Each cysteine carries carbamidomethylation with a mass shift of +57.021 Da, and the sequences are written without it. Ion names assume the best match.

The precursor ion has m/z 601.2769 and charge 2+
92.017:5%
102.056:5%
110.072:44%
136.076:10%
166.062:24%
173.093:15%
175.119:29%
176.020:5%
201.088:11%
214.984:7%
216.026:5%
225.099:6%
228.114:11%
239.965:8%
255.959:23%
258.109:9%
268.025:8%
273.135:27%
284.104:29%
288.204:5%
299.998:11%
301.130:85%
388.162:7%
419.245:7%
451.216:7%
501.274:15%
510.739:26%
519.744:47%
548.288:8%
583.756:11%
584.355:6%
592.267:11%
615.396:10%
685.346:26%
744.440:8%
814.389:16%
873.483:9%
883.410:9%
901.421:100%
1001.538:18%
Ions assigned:
175.119  y1
288.204  y2
419.245  y3
548.288  y4
685.346  y5
814.389  y6
901.421  y7
451.216  y7 2+
519.744  y8 2+
301.130  b2
388.162  b3
883.410  y7-H2O
510.739  y8-H2O 2+
273.135  a2
592.267  p-H2O 2+
225.099  internal HS
102.056  imm. E
110.072  imm. H
136.076  imm. Y
Proposed peptides: {"YHSEHEMLR": "firm"}
Theoretical neutral mass: 1200.5346 Da; Mass error: +3.9 ppm; Matched intensity: 66%; Cleavages seen: 8 of 8; Source protein: Glycine dehydrogenase (decarboxylating) (gcvP, A0A0S4KNF6); Organism: Candidatus Nitrospira

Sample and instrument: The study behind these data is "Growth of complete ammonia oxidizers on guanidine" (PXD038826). Species: Candidatus Nitrospira inopinata. Proteins were cut into peptides with trypsin. Precursors were fragmented using HCD; instrument: Q Exactive HF.